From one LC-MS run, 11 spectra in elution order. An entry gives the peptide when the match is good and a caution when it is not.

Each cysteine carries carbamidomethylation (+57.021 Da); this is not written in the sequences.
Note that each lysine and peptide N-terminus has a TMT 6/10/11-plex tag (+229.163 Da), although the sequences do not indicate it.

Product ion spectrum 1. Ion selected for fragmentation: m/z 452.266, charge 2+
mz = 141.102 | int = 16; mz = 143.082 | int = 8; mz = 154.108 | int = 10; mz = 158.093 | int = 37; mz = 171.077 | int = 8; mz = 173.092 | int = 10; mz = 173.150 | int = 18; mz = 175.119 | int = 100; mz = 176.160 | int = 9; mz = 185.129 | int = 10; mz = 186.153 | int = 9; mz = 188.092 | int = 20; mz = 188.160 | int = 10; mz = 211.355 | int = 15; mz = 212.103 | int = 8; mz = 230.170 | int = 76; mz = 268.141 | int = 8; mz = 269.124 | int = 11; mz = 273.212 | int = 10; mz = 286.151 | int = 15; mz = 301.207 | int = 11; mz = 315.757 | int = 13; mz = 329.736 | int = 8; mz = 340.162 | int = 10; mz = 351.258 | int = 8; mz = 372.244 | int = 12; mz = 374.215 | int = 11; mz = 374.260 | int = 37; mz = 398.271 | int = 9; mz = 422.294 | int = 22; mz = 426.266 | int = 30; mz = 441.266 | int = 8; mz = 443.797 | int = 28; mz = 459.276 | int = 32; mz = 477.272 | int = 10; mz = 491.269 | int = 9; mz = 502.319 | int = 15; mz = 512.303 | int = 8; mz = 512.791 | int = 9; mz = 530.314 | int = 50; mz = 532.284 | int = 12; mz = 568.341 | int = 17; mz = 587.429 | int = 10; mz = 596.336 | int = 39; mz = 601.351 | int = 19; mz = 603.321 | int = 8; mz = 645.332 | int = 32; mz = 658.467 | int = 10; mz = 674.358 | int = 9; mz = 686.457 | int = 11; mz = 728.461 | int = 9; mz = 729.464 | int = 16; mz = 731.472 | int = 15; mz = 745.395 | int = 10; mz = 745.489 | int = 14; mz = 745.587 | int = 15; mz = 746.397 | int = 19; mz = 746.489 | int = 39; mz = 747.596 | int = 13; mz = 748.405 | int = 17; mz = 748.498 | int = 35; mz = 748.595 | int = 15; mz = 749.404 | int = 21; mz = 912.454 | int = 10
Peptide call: AASAAQR
ID confidence: 0.99
Other possibilities: nothing close
Explained intensity: 36%; Neutral mass: 902.517 Da
What each peak is: y1-NH3 = 158.093, y1 = 175.119, intact tag = 230.170, a1 = 273.212, y2-NH3 = 286.151, b1 = 301.207, b2 = 372.244, y3 = 374.215, b3-H2O = 441.266, b3 = 459.276, a4 = 502.319, b4-H2O = 512.303, b4 = 530.314, y5 = 532.284, b5 = 601.351, y6 = 603.321

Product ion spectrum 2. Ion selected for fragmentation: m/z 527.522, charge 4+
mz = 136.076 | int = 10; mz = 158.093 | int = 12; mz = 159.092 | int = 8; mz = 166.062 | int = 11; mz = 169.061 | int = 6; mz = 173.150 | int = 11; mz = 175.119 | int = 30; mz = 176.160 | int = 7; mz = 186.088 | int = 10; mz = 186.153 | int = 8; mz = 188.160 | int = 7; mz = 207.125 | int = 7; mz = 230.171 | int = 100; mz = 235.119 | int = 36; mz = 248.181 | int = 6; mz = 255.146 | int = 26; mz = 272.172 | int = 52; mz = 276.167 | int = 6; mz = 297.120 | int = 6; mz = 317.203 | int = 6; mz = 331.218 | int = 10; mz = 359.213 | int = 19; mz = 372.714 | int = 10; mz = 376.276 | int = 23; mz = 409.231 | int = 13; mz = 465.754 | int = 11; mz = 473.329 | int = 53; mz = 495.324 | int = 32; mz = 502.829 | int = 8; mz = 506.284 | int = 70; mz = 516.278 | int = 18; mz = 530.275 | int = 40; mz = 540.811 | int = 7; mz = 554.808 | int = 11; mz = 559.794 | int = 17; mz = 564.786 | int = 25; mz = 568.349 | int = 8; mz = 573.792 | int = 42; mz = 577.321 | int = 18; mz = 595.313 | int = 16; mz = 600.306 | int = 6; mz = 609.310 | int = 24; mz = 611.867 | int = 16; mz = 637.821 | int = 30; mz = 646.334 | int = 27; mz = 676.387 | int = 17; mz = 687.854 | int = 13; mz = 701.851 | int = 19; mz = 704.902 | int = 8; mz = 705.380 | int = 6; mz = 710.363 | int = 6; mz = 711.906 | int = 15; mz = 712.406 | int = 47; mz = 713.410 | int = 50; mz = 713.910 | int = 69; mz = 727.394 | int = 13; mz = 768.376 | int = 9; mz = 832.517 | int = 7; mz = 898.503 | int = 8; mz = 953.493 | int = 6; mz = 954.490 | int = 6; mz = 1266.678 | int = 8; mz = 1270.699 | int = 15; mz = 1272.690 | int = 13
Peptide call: TRQEWESAGQQAPHPR
ID confidence: 0.99
Other possibilities: nothing close
Explained intensity: 45%; Neutral mass: 2106.059 Da
What each peak is: y1-NH3 = 158.093, imm W = 159.092, y1 = 175.119, intact tag = 230.171, y2-NH3 = 255.146, y2 = 272.172, b1 = 331.218, b4++ = 372.714, y3 = 409.231, b5++ = 465.754, y4 = 506.284, b6++ = 530.275, b7-H2O++ = 564.786, b7++ = 573.792, y5 = 577.321, b8-H2O++ = 600.306, b8++ = 609.310, b9++ = 637.821, b10++ = 701.851, y6 = 705.380, b4-NH3 = 727.394

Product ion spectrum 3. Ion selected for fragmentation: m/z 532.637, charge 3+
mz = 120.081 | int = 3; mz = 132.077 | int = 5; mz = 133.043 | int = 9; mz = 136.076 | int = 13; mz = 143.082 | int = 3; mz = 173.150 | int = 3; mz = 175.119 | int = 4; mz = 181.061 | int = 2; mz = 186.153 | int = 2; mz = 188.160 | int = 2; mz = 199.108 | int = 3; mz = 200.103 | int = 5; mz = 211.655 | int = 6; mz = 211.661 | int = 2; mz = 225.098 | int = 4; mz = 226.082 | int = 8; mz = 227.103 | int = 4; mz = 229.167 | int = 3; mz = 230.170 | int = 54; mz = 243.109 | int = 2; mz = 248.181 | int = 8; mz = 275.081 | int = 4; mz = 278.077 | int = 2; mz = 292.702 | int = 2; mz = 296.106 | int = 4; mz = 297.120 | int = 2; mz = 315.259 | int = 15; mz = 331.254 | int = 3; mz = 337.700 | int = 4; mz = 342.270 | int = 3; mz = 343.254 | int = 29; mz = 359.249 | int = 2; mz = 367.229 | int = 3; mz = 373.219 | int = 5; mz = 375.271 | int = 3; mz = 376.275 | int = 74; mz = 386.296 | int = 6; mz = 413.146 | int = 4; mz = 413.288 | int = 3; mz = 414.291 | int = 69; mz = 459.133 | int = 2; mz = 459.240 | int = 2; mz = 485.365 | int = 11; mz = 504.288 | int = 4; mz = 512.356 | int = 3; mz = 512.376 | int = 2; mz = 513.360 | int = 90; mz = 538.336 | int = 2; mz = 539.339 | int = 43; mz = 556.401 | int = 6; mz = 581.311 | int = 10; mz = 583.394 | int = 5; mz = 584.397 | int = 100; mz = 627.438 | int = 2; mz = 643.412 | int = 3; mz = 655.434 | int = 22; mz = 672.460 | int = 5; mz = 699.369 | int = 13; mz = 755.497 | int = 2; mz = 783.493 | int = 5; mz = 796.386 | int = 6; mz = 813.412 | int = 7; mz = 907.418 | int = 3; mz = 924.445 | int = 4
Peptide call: IAVAAQNCYK
ID confidence: 0.99
Other possibilities: nothing close
Explained intensity: 81%; Neutral mass: 1594.889 Da
What each peak is: imm C(cam) = 133.043, imm Y = 136.076, internal-AA = 143.082, internal-AQ = 200.103, intact tag = 230.170, internal-QN = 243.109, internal-NC = 275.081, a1 = 315.259, b1 = 343.254, y1-NH3 = 359.249, y1 = 376.275, a2 = 386.296, b2 = 414.291, a3 = 485.365, b3 = 513.360, y2 = 539.339, a4 = 556.401, b4 = 584.397, a5 = 627.438, b5 = 655.434, y3 = 699.369, a6 = 755.497, b6 = 783.493, y4-NH3 = 796.386, y4 = 813.412, y5-NH3 = 924.445

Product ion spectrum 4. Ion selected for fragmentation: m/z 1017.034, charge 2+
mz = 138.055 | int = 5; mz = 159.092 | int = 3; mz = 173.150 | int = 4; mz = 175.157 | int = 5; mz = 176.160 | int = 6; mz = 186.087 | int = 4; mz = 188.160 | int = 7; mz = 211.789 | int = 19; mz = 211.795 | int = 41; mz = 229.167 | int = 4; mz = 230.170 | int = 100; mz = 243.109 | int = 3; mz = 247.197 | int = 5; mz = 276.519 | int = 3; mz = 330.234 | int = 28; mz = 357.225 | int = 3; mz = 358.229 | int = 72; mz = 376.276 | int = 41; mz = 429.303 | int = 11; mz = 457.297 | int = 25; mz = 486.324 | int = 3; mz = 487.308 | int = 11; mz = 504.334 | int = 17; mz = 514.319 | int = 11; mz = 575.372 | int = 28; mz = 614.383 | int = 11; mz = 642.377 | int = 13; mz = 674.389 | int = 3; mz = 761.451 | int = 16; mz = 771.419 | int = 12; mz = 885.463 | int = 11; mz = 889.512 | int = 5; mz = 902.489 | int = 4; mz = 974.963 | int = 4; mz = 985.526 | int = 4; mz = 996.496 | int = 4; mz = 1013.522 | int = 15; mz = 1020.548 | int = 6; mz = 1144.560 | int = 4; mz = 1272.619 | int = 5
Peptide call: QVGQENQMQWAQK
ID confidence: 0.99
Other possibilities: nothing close
Explained intensity: 80%; Neutral mass: 2032.053 Da
What each peak is: imm W = 159.092, internal-GQ = 186.087, intact tag = 230.170, internal-NQ = 243.109, a1 = 330.234, b1 = 358.229, y1 = 376.276, a2 = 429.303, b2 = 457.297, a3 = 486.324, y2-NH3 = 487.308, y2 = 504.334, b3 = 514.319, y3 = 575.372, a4 = 614.383, b4 = 642.377, y4 = 761.451, b5 = 771.419, b6 = 885.463, y5 = 889.512, a7 = 985.526, b7-NH3 = 996.496, b7 = 1013.522, y6 = 1020.548, b8 = 1144.560, b9 = 1272.619

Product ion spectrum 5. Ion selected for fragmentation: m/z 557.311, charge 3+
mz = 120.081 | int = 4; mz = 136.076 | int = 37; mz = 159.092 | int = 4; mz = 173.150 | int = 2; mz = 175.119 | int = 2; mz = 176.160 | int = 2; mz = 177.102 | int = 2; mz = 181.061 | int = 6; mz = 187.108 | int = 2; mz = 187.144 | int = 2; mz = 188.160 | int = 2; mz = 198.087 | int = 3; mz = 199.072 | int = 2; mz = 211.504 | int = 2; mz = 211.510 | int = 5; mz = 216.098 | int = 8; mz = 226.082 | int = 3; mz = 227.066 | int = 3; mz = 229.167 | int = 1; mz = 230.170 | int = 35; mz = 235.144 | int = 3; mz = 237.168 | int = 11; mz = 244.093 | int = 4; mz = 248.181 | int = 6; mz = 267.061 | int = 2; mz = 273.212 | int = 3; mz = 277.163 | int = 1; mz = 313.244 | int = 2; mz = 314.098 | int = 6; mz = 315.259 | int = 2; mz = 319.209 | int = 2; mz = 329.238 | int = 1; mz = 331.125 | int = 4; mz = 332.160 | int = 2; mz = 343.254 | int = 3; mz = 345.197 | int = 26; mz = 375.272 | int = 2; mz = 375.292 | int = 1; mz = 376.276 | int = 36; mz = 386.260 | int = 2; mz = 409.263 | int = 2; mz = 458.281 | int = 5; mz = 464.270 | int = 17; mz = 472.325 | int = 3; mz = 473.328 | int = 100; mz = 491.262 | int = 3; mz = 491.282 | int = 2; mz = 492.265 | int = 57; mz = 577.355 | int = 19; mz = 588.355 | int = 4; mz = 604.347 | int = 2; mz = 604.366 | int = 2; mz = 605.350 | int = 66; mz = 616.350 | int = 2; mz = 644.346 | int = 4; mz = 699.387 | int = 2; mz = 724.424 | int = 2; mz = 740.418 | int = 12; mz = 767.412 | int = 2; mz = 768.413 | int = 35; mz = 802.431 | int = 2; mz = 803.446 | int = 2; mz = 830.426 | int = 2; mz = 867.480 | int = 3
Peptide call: DFIYVSQDPK
ID confidence: 0.99
Other possibilities: nothing close
Explained intensity: 82%; Neutral mass: 1668.911 Da
What each peak is: imm F = 120.081, imm Y = 136.076, internal-VS = 187.108, internal-SQ-H2O = 198.087, internal-SQ = 216.098, intact tag = 230.170, y2++ = 237.168, internal-QD = 244.093, internal-SQD = 331.125, b1 = 345.197, y1 = 376.276, a2 = 464.270, y2 = 473.328, b2 = 492.265, a3 = 577.355, y3 = 588.355, b3 = 605.350, y4-NH3 = 699.387, a4 = 740.418, b4 = 768.413, y5 = 803.446, b5 = 867.480

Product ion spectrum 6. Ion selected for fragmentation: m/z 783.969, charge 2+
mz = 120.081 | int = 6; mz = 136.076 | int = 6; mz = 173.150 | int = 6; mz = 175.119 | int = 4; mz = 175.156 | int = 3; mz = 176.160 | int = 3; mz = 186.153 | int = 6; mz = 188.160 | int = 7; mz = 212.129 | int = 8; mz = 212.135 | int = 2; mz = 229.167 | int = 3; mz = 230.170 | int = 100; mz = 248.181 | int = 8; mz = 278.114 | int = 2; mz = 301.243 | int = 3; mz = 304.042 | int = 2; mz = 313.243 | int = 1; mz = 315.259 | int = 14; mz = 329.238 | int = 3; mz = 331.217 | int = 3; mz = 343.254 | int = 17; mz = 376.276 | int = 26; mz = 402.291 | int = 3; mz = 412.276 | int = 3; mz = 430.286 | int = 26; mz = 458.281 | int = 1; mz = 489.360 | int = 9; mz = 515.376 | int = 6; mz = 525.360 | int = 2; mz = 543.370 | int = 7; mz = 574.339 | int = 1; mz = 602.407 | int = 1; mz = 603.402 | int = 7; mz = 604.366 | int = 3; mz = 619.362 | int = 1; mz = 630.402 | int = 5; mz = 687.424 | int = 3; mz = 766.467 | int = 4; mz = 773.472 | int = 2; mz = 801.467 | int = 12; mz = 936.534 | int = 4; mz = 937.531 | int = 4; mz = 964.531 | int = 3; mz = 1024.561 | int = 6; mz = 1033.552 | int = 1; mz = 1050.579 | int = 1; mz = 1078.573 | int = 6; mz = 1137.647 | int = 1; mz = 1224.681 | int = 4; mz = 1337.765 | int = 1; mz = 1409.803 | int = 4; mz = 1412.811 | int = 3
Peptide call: LSISGNYNLK
ID confidence: 0.99
Other possibilities: nothing close
Explained intensity: 78%; Neutral mass: 1565.923 Da
What each peak is: imm Y = 136.076, intact tag = 230.170, internal-NY = 278.114, a1 = 315.259, b1 = 343.254, y1 = 376.276, a2 = 402.291, b2-H2O = 412.276, b2 = 430.286, y2 = 489.360, a3 = 515.376, b3-H2O = 525.360, b3 = 543.370, a4 = 602.407, y3 = 603.402, b4 = 630.402, b5 = 687.424, y4 = 766.467, a6 = 773.472, b6 = 801.467, a7 = 936.534, y6 = 937.531, b7 = 964.531, y7 = 1024.561, a8 = 1050.579, b8 = 1078.573, y8 = 1137.647, y9 = 1224.681

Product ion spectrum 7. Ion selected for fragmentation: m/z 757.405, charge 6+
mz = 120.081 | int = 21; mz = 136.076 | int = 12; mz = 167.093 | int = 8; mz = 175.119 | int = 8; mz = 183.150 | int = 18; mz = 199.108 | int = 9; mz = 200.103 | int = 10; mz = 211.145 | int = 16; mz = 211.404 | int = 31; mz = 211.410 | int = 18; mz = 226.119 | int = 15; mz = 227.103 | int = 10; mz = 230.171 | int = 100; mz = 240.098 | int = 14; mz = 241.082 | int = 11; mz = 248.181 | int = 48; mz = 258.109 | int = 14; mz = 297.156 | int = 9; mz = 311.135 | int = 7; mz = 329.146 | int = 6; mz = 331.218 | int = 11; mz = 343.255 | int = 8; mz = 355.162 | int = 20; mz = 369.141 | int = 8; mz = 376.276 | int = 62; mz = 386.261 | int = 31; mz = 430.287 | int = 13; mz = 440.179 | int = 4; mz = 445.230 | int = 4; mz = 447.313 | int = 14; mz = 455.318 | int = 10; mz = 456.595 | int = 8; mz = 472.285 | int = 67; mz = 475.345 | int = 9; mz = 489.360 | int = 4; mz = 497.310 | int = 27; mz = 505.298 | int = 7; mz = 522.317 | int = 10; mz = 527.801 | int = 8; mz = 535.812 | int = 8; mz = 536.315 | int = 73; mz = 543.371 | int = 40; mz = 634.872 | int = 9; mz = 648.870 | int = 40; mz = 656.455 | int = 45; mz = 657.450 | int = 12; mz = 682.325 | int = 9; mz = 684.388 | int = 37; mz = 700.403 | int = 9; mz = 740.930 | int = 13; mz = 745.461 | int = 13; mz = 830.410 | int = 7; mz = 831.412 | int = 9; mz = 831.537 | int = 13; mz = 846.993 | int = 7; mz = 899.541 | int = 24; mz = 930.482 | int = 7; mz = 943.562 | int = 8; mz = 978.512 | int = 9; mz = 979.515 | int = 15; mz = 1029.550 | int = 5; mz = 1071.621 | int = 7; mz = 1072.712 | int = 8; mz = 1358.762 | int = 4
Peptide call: KGSPDQPQALPLPEQAQEQAQEQAQEQVQPKPLES
ID confidence: 0.60
Other possibilities: nothing close
Neutral mass: 4538.386 Da
What each peak is: intact tag = 230.171, internal-PQA = 297.156, internal-EQA-H2O = 311.135, internal-EQA = 329.146, internal-PEQ = 355.162, y4 = 445.230, b5++ = 472.285, y7-H2O++ = 505.298, b6-NH3++ = 527.801, b6++ = 536.315, b8++ = 648.870, b9++ = 684.388, b10++ = 740.930, y6 = 899.541, b5 = 943.562, b6 = 1071.621

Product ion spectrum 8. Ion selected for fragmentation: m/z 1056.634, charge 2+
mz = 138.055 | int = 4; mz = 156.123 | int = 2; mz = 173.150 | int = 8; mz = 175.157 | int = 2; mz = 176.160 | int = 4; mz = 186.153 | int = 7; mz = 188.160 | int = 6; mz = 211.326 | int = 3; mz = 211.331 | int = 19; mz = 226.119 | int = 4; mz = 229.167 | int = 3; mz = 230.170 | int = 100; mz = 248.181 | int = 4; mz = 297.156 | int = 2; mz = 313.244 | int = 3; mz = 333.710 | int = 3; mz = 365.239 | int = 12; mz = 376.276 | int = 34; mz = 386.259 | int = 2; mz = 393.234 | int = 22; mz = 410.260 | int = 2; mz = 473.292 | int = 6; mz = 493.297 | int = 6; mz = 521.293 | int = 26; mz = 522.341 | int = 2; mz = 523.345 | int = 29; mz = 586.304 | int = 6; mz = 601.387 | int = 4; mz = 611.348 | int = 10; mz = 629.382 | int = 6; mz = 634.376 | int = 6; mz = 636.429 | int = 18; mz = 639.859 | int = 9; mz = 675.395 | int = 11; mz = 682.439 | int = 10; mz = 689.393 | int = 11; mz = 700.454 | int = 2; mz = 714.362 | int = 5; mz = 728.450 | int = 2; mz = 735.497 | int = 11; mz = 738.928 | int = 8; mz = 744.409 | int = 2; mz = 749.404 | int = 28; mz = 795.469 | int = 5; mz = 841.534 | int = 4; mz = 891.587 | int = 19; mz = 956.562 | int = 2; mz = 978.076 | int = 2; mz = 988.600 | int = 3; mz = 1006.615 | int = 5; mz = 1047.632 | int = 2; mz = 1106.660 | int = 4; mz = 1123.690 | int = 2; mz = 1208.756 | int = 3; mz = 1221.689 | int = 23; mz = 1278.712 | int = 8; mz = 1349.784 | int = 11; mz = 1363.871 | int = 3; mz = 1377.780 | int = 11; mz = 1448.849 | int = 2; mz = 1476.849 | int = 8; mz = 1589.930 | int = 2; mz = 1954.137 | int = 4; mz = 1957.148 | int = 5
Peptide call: YQLDKDGVVLFK
ID confidence: 0.99
Other possibilities: nothing close
Explained intensity: 78%; Neutral mass: 2111.253 Da
What each peak is: intact tag = 230.170, a1 = 365.239, y1 = 376.276, b1 = 393.234, internal-DK = 473.292, a2 = 493.297, b2 = 521.293, y2 = 523.345, b6++ = 611.348, internal-KDGV = 629.382, b3 = 634.376, y3 = 636.429, b7++ = 639.859, y8++ = 682.439, b8++ = 689.393, y4 = 735.497, b9++ = 738.928, b4 = 749.404, b10++ = 795.469, y6 = 891.587, y7-H2O = 988.600, y7 = 1006.615, p-H2O++ = 1047.632, b5 = 1106.660, b6 = 1221.689, b7 = 1278.712, a8 = 1349.784, y8 = 1363.871, b8 = 1377.780, a9 = 1448.849, b9 = 1476.849, b10 = 1589.930

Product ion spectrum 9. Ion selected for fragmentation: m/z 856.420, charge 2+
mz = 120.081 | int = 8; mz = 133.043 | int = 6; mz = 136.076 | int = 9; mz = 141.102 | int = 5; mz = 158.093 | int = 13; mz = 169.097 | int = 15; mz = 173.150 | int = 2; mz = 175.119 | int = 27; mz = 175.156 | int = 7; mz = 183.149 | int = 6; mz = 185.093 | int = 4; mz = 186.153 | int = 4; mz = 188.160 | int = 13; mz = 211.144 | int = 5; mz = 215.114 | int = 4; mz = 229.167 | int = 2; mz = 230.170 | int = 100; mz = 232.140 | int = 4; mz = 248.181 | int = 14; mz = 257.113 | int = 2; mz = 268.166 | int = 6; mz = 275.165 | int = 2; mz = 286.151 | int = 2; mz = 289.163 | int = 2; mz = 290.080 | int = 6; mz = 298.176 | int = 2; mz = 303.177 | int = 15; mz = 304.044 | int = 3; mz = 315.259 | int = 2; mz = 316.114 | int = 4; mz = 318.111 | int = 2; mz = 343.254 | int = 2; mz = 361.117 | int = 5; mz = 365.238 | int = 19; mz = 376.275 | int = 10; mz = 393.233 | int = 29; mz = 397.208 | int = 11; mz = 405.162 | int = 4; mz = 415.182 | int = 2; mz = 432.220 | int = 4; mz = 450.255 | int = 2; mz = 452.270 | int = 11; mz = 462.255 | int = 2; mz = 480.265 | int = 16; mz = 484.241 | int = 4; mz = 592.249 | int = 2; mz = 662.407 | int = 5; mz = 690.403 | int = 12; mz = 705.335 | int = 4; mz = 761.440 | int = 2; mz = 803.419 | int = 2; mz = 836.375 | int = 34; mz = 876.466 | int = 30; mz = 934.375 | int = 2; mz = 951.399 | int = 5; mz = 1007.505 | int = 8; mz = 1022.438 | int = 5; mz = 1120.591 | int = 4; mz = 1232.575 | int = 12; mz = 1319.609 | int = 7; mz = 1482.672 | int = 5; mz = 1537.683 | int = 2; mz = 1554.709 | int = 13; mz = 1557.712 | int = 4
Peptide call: YSPIADMLCEAGR
ID confidence: 0.99
Other possibilities: nothing close
Explained intensity: 76%; Neutral mass: 1710.825 Da
What each peak is: imm C(cam) = 133.043, imm Y = 136.076, y1-NH3 = 158.093, y1 = 175.119, internal-PI-CO = 183.149, internal-SP = 185.093, internal-PI = 211.144, y2-NH3 = 215.114, intact tag = 230.170, y2 = 232.140, y3-NH3 = 286.151, internal-CE = 290.080, internal-SPI = 298.176, y3 = 303.177, internal-ADM = 318.111, internal-CEA = 361.117, a1 = 365.238, b1 = 393.233, internal-PIAD = 397.208, internal-MLC = 405.162, y4 = 432.220, a2 = 452.270, b2-H2O = 462.255, b2 = 480.265, y5 = 592.249, a4 = 662.407, b4 = 690.403, y6 = 705.335, b5 = 761.440, y7 = 836.375, b6 = 876.466, y8-NH3 = 934.375, y8 = 951.399, b7 = 1007.505, y9 = 1022.438, b8 = 1120.591, y11 = 1232.575, y12 = 1319.609

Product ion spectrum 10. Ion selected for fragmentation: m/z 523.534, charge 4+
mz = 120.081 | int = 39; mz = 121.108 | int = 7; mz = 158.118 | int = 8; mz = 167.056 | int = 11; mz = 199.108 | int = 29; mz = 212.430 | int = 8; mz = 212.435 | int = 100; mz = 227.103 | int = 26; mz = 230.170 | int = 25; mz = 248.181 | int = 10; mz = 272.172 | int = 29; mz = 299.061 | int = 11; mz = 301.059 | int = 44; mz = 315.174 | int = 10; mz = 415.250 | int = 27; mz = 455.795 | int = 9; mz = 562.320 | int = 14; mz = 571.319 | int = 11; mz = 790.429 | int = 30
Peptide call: QGFIDLPEFPFGLEPR
ID confidence: 0.90
Other possibilities: nothing close
Explained intensity: 39%; Neutral mass: 2090.107 Da
What each peak is: imm F = 120.081, intact tag = 230.170, y2 = 272.172, b2 = 415.250, b3 = 562.320, y5 = 571.319, b5 = 790.429

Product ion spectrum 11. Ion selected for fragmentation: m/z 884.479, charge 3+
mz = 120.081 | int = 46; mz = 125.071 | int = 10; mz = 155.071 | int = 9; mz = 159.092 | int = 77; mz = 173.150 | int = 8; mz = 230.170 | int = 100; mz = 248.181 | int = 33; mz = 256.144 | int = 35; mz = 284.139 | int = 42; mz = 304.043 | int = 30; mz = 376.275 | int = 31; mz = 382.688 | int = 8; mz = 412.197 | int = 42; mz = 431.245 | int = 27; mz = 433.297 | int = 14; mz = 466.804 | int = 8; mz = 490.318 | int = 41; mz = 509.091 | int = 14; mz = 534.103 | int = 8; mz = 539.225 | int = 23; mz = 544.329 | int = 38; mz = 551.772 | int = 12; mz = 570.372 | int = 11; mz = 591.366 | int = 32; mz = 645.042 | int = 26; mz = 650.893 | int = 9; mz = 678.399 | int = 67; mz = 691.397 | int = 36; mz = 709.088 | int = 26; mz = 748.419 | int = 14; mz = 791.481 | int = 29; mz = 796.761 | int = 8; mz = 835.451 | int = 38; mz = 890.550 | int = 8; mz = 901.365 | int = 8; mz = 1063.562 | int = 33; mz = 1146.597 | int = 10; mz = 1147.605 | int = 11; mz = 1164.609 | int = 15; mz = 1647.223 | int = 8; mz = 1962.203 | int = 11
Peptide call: NSLFGSVETWPWQVLSTGGK
ID confidence: 0.99
Other possibilities: nothing close
Explained intensity: 74%; Neutral mass: 2650.415 Da
What each peak is: imm F = 120.081, imm W = 159.092, intact tag = 230.170, internal-WP-CO = 256.144, internal-WP = 284.139, y1 = 376.275, internal-PWQ = 412.197, b2 = 431.245, y2 = 433.297, y3 = 490.318, b3 = 544.329, y4 = 591.366, y5 = 678.399, b4 = 691.397, b5 = 748.419, y6 = 791.481, b6 = 835.451, y7 = 890.550, b8 = 1063.562, b9-H2O = 1146.597, b9-H2O isotope = 1147.605, b9 = 1164.609

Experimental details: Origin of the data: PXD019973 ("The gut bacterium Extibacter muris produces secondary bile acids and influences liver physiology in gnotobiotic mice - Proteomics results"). Species of origin: Mus musculus. The sample: material: liver. Proteins were proteolysed with trypsin. Which instrument? Q Exactive HF.